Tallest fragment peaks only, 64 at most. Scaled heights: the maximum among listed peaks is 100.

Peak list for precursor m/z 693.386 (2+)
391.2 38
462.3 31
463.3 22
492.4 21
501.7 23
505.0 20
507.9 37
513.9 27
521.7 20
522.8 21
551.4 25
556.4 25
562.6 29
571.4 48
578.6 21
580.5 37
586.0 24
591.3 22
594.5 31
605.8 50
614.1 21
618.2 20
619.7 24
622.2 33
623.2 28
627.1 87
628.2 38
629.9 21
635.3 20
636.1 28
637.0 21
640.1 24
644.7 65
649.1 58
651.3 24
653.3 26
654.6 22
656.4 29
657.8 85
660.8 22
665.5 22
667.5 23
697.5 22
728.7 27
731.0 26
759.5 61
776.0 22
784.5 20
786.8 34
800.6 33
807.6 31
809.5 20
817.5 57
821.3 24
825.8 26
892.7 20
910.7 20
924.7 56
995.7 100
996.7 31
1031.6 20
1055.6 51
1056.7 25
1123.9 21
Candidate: LIQTLQQVAKED
Confidence: high
Other possibilities: none found
Chemical formula: C60H104N16O21
Calculated monoisotopic mass: 1384.7562 Da
Cleavages seen: 7 of 11
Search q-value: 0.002
From protein: Elongation factor 2 (fusA, A0A558GC71)
Organism: Haloferax volcanii
Order taken from the database: T4-L5, Q7-V8, K10-E11
Explained peaks: 391.2 y(3)+; 462.3 y(4)+; 551.4 b(5)-H2O+; 580.5 y(10)++; 627.1 b(11)++; 697.5 b(6)+; 807.6 b(7)-H2O+; 817.5 y(7)+; 924.7 b(8)+; 995.7 b(9)+; 996.7 b(9)+ iso1; 1031.6 y(9)+

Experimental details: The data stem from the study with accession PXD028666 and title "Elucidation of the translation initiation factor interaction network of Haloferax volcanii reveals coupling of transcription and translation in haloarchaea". Species sampled: Haloferax volcanii. The study maps the protein-protein interaction network of archaeal translation initiation factors and RNA polymerase subunits in Haloferax volcanii. N-terminally His6-tagged baits were overproduced in deletion or wild-type strains, affinity isolated under high salt, and co-isolated proteins identified by LC-MS/MS, with DHFR-overproducing and empty-vector strains as negative controls, in three biological replicates. Experimental condition: material: cytoplasmic extract, nickel affinity eluate; extract: His6-tag co-affinity isolation, tryptic digest. Proteolysis: trypsin. For these measurements the instrument was LTQ Orbitrap Velos and fragmentation was done by CID. MS2 resolution: low (0.5 m/z tolerance).